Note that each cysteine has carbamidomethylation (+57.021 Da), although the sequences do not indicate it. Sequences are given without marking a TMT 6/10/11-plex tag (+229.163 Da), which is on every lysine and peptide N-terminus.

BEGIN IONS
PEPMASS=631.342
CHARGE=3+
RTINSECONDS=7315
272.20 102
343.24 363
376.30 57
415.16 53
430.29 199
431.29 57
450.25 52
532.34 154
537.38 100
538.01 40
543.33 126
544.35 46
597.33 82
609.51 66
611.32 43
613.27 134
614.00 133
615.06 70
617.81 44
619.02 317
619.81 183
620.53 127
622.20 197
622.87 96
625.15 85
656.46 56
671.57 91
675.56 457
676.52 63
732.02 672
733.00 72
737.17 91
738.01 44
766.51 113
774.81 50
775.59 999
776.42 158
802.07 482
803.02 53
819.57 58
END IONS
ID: QDGDPAFLYLLSAPR
Probability correct: 0.90
Mods: only the fixed ones; Molecular formula: C84[13C]4H135N20[15N]O25; Explained intensity: 65%; Cleavages seen: 6 of 14; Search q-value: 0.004; Organism: Homo sapiens; Neutral mass: 1891.004 Da
Explained peaks:
* 272.20 = y2
* 343.24 = y3
* 430.29 = y4
* 431.29 = y4 13C
* 537.38 = b8²⁺
* 543.33 = y5
* 544.35 = y5 13C
* 619.02 = b9²⁺
* 656.46 = y6
* 675.56 = b10²⁺
* 732.02 = b11²⁺
* 766.51 = b12-H2O²⁺
* 775.59 = b12²⁺
* 802.07 = b13-H2O²⁺
* 819.57 = y7

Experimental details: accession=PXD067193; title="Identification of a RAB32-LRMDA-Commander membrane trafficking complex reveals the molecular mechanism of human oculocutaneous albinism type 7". Organism of origin: Homo sapiens. The sample: material: GFP-trap pulldown from cultured cells; treatment: GFP-trap pull-down; method: TMT 10plex, high-pH fractionated, SPS-MS3, Proteome Discoverer result file. Protease: trypsin. The fragmentation method was CID. Fragment m/z values are accurate only to about 0.5.